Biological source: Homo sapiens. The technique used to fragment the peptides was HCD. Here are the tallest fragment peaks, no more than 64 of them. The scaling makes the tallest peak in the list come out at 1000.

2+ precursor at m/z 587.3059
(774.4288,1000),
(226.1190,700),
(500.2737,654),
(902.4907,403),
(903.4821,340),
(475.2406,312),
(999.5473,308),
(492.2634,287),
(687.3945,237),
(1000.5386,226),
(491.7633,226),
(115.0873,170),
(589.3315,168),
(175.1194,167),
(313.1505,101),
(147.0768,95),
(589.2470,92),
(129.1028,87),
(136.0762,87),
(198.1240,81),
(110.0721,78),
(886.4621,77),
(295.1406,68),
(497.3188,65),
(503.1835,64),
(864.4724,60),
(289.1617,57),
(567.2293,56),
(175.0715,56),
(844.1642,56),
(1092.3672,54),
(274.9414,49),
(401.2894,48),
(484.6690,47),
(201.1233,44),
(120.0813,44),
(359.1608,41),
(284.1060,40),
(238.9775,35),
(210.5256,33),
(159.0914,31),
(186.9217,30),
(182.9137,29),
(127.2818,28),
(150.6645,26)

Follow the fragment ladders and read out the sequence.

Taking the precursor at m/z 587.3059 with its charge of 2+, we get a neutral mass of 1172.597 Da.

The y series is read from the C-terminus and starts from water plus a proton (19.018):
y1 175.1194: +156.1016 = R
y2 289.1617: +114.0423 = N
y3 475.2406: +186.0789 = W
y5 687.3945: +212.1539 = a gap (could be L/I + V, in either order)
y6 774.4288: +87.0343 = S
y7 902.4907: +128.0619 = Q
y8 999.5473: +97.0566 = P
The gap from the last y ion to the whole peptide (MH+) is 174.06, which corresponds to possibly S + S

Sequence with mass gaps: (174.06 Da)PQS(212.1539 Da)WNR.

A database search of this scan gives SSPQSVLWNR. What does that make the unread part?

174.06 Da is SS, whose residues add up to 174.064.
212.1539 Da is VL, whose residues add up to 212.152.
The peptide's calculated mass is 1172.594 Da.

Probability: 0.99
Fragment ions:
| m/z | ion |
|---|---|
| 774.43 | y_6 |
| 226.12 | int. PQ |
| 500.27 | y_8++ |
| 902.49 | y_7 |
| 475.24 | y_3 |
| 999.55 | y_8 |
| 687.39 | y_5 |
| 491.76 | y_8-NH3++ |
| 175.12 | y_1 |
| 313.15 | int. SPQ |
| 147.08 | a_2 |
| 198.12 | int. PQ-CO |
| 295.14 | int. SPQ-H2O |
| 289.16 | y_2 |
| 175.07 | b_2 |
| 159.09 | immonium W |